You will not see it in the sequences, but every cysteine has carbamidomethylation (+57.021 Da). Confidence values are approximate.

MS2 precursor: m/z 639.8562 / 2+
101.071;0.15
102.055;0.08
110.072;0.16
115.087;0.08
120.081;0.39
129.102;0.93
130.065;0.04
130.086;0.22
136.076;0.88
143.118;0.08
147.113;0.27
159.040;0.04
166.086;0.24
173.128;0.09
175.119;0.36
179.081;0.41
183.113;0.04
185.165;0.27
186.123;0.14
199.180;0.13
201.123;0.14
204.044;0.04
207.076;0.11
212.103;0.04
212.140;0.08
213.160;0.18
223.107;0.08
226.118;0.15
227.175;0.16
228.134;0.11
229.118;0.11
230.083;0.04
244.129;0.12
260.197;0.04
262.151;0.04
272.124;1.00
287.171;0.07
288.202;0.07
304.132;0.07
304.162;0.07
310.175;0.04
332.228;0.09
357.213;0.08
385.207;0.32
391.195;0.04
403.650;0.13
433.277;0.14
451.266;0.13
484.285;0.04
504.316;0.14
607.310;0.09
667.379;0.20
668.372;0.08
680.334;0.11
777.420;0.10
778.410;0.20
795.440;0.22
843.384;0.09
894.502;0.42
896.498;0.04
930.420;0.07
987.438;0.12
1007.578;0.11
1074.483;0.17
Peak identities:
Q immonium: 101.07
y1-H2O: 129.10
y1-NH3: 130.09
Y immonium: 136.08
y1: 147.11
b1: 159.04
internal-LV-CO: 185.17
internal-GK: 186.12
internal-LL-CO: 199.18
internal-LV: 213.16
internal-LL: 227.18
internal-VQ: 228.13
a2: 244.13
b2: 272.12
internal-TGK: 287.17
y3: 332.23
a3: 357.21
b3: 385.21
internal-VQY: 391.20
y4: 433.28
y5: 504.32
y6: 667.38
y7-H2O: 777.42
y7-NH3: 778.41
y7: 795.44
y8: 894.50
y9: 1007.58
Possible peptides: {"[+43.0058]-DLLVQYATGKK": "99%"}
Modified residues: carbamylation on the N-terminus
Precursor mass error: -0.1 ppm
Protein: Protein SDA1 homolog (SDAD1, Q9NVU7)

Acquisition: Organism of origin: Homo sapiens. Recorded for this sample: material: lung tissue; clinical group: lung squamous cell carcinoma tumor; method: label-free LC-MS/MS, Q Exactive, basic reversed-phase fractionation; fraction: bRPLC fraction 11. Peptides were generated by digestion with trypsin. MS2 fragmentation method: HCD.